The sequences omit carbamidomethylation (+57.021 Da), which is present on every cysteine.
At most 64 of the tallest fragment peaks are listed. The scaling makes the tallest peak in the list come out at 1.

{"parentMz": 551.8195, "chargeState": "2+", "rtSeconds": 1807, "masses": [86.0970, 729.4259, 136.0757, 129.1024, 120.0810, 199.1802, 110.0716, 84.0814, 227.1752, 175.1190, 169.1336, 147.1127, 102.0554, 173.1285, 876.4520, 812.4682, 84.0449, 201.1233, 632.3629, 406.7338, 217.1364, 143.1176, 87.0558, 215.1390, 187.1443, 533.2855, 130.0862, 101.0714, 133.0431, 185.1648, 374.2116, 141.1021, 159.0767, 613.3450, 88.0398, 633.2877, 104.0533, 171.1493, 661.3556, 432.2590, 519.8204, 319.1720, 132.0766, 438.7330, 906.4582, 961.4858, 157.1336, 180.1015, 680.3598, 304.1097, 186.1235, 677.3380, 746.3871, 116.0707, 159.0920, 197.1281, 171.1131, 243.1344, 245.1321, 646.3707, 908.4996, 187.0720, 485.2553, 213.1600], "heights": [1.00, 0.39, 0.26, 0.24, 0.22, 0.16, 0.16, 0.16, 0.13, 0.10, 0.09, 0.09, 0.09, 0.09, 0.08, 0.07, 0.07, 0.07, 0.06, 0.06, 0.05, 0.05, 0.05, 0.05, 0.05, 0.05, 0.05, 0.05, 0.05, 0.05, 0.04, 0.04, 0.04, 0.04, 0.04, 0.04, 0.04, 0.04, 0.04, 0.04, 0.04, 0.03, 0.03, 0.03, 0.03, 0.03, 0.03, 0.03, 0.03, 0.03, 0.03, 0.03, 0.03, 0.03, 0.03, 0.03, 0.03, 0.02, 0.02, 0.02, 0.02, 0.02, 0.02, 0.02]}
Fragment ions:
  175.12 y_1
  319.17 y_3
  432.26 y_4
  729.43 y_7
  876.45 y_8
  438.73 y_8^2
  227.18 b_2
  374.21 b_3
  406.73 y_8-CH4SO^2
  199.18 a_2
  519.82 p-CH4SO^2
  173.13 int(SL-CO)
  201.12 int(SL)
  86.10 imm L/I
  104.05 imm M
Top candidate: LIM[Oxidation]PSLISGR, probability 99%
Modified residues: oxidation on M3 | Molecular formula: C48H87N13O14S | Calculated mass: 1101.6216 Da | Matched intensity: 44% | Observed mass: 1101.624 Da | Order not shown by the fragments: P4-L6, S8-G9

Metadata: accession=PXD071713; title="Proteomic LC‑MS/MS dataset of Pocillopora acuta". Sample: Pocillopora acuta. The sample: material: whole larvae (pool of 10); time: planula larva. Cleaved with trypsin. Fragmentation was carried out by HCD, with Q Exactive HF as the instrument.